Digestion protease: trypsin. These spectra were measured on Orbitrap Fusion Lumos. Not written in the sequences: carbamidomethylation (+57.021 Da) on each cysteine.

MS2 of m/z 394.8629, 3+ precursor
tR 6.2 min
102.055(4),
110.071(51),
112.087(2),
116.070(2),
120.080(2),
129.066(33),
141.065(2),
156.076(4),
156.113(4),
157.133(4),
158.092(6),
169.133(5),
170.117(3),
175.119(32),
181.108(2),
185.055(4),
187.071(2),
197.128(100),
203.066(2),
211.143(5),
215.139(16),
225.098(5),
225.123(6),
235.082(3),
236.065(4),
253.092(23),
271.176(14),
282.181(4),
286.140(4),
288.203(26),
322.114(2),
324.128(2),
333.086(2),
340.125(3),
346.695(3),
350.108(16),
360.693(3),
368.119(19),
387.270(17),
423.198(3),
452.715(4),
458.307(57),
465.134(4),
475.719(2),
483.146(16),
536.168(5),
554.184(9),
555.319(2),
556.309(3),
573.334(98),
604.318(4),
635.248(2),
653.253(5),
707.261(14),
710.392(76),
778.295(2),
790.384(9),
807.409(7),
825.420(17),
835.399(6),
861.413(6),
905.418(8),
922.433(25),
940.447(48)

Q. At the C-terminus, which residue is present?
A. It is arginine (R).

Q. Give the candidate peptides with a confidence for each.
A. EIDDHDAVLR (99%)

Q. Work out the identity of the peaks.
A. a1 at 102.055, Imm-H at 110.071, Imm-R-NH3 at 112.087, y1-NH3 at 158.092, y1 at 175.119, int DA at 187.071, a2 at 215.139, int DH-CO at 225.098, b2-H2O at 225.123, int DH at 253.092, y2-NH3 at 271.176, int DAV at 286.140, y2 at 288.203, int HDA at 324.128, y6-H2O 2+ at 346.695, int DDH at 368.119, y3 at 387.270, int HDAV at 423.198, y4 at 458.307, int DDHD at 483.146, y5-H2O at 555.319, y5-NH3 at 556.309, y5 at 573.334, b6-H2O at 707.261, y6 at 710.392, b7-H2O at 778.295, y7-H2O at 807.409, y7 at 825.420, y8-H2O at 922.433, y8 at 940.447

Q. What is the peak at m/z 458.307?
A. The m/z 458.307 peak is y4, meaning the last 4 residues (AVLR), charge 1+.

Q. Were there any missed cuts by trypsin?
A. Missed cleavages: none.

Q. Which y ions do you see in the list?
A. y1, y2, y3, y4, y5, y6, y7 and y8.

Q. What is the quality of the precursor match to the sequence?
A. Compared with the calculated m/z (394.8632), the error amounts to -0.7 ppm.